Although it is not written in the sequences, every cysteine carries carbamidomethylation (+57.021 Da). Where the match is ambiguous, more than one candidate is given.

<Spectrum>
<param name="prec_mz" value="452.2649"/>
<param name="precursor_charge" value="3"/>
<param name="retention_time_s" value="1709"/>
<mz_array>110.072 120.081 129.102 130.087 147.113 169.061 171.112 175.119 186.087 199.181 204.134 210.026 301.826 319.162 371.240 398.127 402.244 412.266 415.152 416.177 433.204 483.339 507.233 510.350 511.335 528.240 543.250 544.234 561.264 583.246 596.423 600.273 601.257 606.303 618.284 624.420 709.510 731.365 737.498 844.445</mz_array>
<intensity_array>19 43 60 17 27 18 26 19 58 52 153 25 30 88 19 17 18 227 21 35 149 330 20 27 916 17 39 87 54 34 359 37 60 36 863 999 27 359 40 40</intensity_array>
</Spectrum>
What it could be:
1. RVVGVLLGQNDGK (prob. 99%)
Formula: C58H103N19O18 | Precursor mass error: +0.0 ppm | Bonds covered: 9 of 12 | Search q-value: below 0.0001 | Neutral mass: 1353.773 Da
Labelled peaks:
- y1+ +K, 147.113
- y2+ +G, 204.134
- y3+ +D, 319.162
- y4+ +N, 433.204
- y5+ +Q, 561.264
- y6+ +G, 618.284
- y7+ +L, 731.365
- y8+ +L, 844.445
- b4+, 412.266
- b5+ +V, 511.335
- b6+ +L, 624.420
- b7+ +L, 737.498
- y1-H2O+, 129.102
- y1-NH3+, 130.087
- y4-NH3+, 416.177
- y5-H2O+, 543.250
- y5-NH3+, 544.234
- y6-H2O+, 600.273
- y6-NH3+, 601.257
- b2-NH3++, 120.081
- a5+, 483.339
- a6+, 596.423
- a7+, 709.510
- internal-LG, 171.112
- internal-GQ, 186.087

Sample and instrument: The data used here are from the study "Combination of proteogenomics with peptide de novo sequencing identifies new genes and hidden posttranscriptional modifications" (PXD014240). Species: Sordaria macrospora. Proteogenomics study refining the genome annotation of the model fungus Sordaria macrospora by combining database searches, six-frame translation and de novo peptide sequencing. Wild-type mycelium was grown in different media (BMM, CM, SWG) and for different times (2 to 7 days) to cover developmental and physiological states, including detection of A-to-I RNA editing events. Sample details: strain: R19027 (wild type); genotype: wild type; genome: PRJNA391581; material: mycelium; time: 7 days; medium: BMM liquid medium; method: trypsin digestion, pH 8. Proteolysis was carried out with trypsin.